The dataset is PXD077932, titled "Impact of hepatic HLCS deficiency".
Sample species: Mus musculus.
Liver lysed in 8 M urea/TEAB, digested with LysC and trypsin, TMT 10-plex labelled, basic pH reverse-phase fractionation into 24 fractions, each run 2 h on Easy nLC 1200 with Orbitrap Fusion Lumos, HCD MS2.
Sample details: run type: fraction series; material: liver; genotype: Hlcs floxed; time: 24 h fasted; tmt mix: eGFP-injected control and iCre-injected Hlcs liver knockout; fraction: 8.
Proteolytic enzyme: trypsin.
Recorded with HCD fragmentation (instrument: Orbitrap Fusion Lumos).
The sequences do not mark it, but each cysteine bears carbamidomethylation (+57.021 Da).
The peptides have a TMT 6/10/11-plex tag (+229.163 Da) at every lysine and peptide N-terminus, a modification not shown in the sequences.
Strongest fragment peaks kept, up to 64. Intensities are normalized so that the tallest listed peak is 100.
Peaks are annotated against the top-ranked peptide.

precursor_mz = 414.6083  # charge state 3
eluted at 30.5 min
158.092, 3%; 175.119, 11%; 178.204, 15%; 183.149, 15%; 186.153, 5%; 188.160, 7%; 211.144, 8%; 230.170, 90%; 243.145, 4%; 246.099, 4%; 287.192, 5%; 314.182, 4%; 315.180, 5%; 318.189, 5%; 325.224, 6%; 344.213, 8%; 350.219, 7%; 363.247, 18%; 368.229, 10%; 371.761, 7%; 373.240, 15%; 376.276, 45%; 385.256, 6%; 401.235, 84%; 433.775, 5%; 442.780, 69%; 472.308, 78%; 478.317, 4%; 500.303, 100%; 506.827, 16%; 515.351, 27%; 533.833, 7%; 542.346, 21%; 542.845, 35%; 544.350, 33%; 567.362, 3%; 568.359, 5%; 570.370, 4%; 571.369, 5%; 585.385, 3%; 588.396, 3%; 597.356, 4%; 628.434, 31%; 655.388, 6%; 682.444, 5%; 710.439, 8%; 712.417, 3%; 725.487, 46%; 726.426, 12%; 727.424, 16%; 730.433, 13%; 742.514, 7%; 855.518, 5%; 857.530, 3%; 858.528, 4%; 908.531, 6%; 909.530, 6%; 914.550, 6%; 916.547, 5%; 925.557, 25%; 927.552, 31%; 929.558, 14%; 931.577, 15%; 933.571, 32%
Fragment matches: whole tag (230.170); b1 (287.192); b2 (344.213); y4-NH3^2 (363.247); y4^2 (371.761); a3 (373.240); y1 (376.276); b3 (401.235); b7^2 (433.775); a4 (472.308); y7^2 (478.317); b4 (500.303); y2-NH3 (515.351); b5 (597.356); y3-NH3 (628.434); a6 (682.444); b6 (710.439); y4-NH3 (725.487); y4 (742.514)
ID: GGGVPLRK
Conf.: 0.99
Elemental formula: C50[13C]8H102N14[15N]2O13
Theoretical neutral mass: 1240.8021 Da
Bond coverage: 7 of 7
Observed mass: 1240.803 Da
Order taken from the database: none